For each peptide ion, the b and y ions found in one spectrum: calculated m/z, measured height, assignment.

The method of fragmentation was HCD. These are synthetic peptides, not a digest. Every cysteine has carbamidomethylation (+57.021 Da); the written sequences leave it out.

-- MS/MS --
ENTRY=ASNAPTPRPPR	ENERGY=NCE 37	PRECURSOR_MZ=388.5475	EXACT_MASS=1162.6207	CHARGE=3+
#Ion m/z;Height;annotation
159.08;30.1;b2+
175.12;59.0;y1+
263.17;1.2;y4++
272.17;7.2;y2+
273.12;15.7;b3+
311.69;44.6;y5++
344.16;2.4;b4+
362.22;21.7;y6++
369.22;73.5;y3+
410.74;100.0;y7++
446.26;81.9;y8++
495.26;16.9;b10++
503.28;60.3;y9++
546.80;44.6;y10++
622.38;19.3;y5+
723.43;6.0;y6+
820.48;18.1;y7+
891.52;1.2;y8+

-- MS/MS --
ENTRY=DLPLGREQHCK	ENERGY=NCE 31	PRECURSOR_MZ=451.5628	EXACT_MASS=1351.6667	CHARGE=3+
#Ion m/z;Height;annotation
147.11;4.0;y1+
229.12;7.0;b2+
307.14;17.0;y2+
444.20;4.0;y3+
457.72;25.0;y7++
514.26;49.0;y8++
562.79;100.0;y9++
914.43;5.0;y7+
1027.51;3.0;y8+

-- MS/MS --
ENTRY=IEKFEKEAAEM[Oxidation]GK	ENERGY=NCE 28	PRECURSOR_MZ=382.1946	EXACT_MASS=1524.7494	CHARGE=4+
#Ion m/z;Height;annotation
147.11;31.2;y1+
176.09;6.2;y3++
204.13;75.0;y2+
243.13;31.2;b2+
276.13;9.4;y5++
311.65;6.2;y6++
325.84;6.2;b8+++
349.52;6.2;b9+++
351.17;90.6;y3+
392.54;9.4;b10+++
428.55;34.4;y11+++
440.22;40.6;y8++
452.74;6.2;b7++
460.56;6.2;b12+++
471.56;71.9;y12+++
480.21;71.9;y4+
488.26;28.1;b8++
504.74;18.8;y9++
518.30;12.5;b4+
523.78;9.4;b9++
551.25;65.6;y5+
578.27;100.0;y10++
588.30;6.2;b10++
622.29;56.2;y6+
642.32;9.4;y11++
647.34;9.4;b5+
751.33;21.9;y7+
879.42;9.4;y8+

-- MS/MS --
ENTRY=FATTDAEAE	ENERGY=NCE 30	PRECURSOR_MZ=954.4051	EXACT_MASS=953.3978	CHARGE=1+
#Ion m/z;Height;annotation
148.06;18.5;y1+
219.10;15.4;y2+
219.11;100.0;b2+
320.16;76.9;b3+
536.24;67.7;b5+
607.27;46.1;b6+
635.25;32.3;y6+
736.30;50.8;y7+
807.34;20.0;y8+

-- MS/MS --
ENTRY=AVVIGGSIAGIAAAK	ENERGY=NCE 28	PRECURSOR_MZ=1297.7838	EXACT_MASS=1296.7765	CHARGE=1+
#Ion m/z;Height;annotation
171.11;3.0;b2+
218.15;4.0;y2+
270.18;29.0;b3+
289.19;7.0;y3+
360.22;35.0;y4+
383.27;15.0;b4+
440.29;12.0;b5+
473.31;23.0;y5+
497.31;14.0;b6+
530.33;100.0;y6+
584.34;48.0;b7+
601.37;100.0;y7+
697.42;30.0;b8+
714.45;26.0;y8+
768.46;58.0;b9+
801.48;21.0;y9+
825.48;93.0;b10+
858.50;26.0;y10+
915.53;80.0;y11+
938.57;71.0;b11+
1009.60;57.0;b12+
1028.61;40.0;y12+
1080.64;38.0;b13+
1127.68;25.0;y13+
1151.68;23.0;b14+

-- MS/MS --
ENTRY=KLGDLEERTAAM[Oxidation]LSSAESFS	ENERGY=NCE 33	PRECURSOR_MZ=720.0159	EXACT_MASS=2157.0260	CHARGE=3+
#Ion m/z;Height;annotation
106.05;14.0;y1+
242.19;6.0;b2+
253.12;62.0;y2+
340.15;5.0;y3+
414.23;23.0;b4+
527.32;5.0;b5+
557.30;7.0;b10++
592.82;42.0;b11++
656.36;5.0;b6+
666.33;100.0;b12++
722.88;62.0;b13++
766.39;48.0;b14++
785.40;5.0;b7+
809.91;50.0;b15++
845.43;54.0;b16++
909.95;58.0;b17++
953.46;35.0;b18++
1113.59;8.0;b10+
1184.63;5.0;b11+

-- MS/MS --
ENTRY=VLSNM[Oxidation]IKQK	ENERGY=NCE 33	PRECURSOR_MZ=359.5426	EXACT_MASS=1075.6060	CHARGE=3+
#Ion m/z;Height;annotation
147.11;100.0;y1+
213.16;10.0;b2+
275.17;45.0;y2+
300.19;10.0;b3+
332.20;11.0;y5++
389.22;21.0;y6++
403.27;54.0;y3+
432.73;42.0;y7++
489.28;8.0;y8++
516.35;40.0;y4+
663.39;26.0;y5+
777.43;16.0;y6+
864.46;23.0;y7+

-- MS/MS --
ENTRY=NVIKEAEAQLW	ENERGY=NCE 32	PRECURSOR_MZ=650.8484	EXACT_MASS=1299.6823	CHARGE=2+
#Ion m/z;Height;annotation
205.10;100.0;y1+
214.12;56.0;b2+
318.18;68.0;y2+
327.20;21.0;b3+
392.71;4.0;b7++
428.23;13.0;b8++
446.24;2.0;y3+
455.30;3.0;b4+
492.26;2.0;b9++
584.34;11.0;b5+
655.38;15.0;b6+
784.42;32.0;b7+
855.46;37.0;b8+
974.49;8.0;y8+
983.52;65.0;b9+
1087.58;15.0;y9+
1096.60;14.0;b10+

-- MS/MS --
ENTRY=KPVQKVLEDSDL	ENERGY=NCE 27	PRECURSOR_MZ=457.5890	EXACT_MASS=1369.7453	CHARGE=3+
#Ion m/z;Height;annotation
132.10;40.0;y1+
226.15;4.0;b2+
247.13;6.0;y2+
325.22;5.0;b3+
397.27;4.0;b7++
453.28;4.0;b4+
461.79;6.0;b8++
519.30;13.0;b9++
562.82;8.0;b10++
581.38;2.0;b5+
620.33;100.0;b11++
680.45;3.0;b6+
793.53;3.0;b7+
922.57;2.0;b8+
1037.60;1.0;b9+

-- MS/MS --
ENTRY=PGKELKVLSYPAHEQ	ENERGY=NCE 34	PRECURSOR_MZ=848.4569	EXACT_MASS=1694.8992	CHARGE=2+
#Ion m/z;Height;annotation
147.08;57.0;y1+
155.08;16.0;b2+
276.12;10.0;y2+
283.18;39.0;b3+
412.22;59.0;b4+
413.18;71.0;y3+
484.22;15.0;y4+
525.30;47.0;b5+
581.27;100.0;y5+
653.40;25.0;b6+
710.90;8.0;b13++
744.33;20.0;y6+
752.47;20.0;b7+
775.42;10.0;b14++
831.36;24.0;y7+
865.55;10.0;b8+
944.45;23.0;y8+
1043.52;19.0;y9+
1115.65;17.0;b10+
1283.74;12.0;b12+
1284.69;17.0;y11+

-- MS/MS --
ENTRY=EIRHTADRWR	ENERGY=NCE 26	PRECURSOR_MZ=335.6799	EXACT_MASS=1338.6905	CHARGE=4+
#Ion m/z;Height;annotation
175.12;9.8;y1+
259.15;21.9;y3++
268.65;9.8;b4++
268.81;2.4;y6+++
314.49;9.8;y7+++
316.67;17.1;y4++
327.17;75.6;b8+++
352.19;48.8;y5++
361.20;9.8;y2+
366.53;36.6;y8+++
389.20;4.9;b9+++
399.24;4.9;b3+
402.71;100.0;y6++
404.22;41.5;y9+++
471.24;7.3;y7++
536.29;4.9;b4+